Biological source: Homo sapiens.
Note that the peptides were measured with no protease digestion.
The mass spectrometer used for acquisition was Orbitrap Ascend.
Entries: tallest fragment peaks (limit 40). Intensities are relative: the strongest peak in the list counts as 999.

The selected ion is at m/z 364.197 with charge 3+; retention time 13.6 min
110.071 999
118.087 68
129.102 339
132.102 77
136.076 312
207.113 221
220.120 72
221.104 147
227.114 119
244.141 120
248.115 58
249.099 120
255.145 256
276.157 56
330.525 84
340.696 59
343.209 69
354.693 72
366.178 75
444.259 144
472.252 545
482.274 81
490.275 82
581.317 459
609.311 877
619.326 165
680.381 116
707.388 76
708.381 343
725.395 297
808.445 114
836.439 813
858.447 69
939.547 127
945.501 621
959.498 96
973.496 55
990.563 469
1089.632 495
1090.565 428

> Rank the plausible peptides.
SRVEHVQHV
Estimated confidence: 99%

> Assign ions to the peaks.
110.071,imm(H)
118.087,y1
227.114,b2-NH3
244.141,b2
255.145,y2
343.209,b3
354.693,b6²⁺
366.178,y3-NH3
444.259,a4
472.252,b4
482.274,y4
581.317,a5
609.311,b5
619.326,y5
680.381,a6
708.381,b6
808.445,a7
836.439,b7
945.501,a8
973.496,b8

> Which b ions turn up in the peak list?
b2, b3, b4, b5, b6, b7 and b8.

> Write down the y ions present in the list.
y1, y2, y4 and y5.

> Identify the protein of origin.
E3 ubiquitin-protein ligase MYLIP (MYLIP, Q8WY64), residues 423 to 431.

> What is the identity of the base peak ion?
The peak at m/z 110.071 is imm(H): the immonium ion of histidine.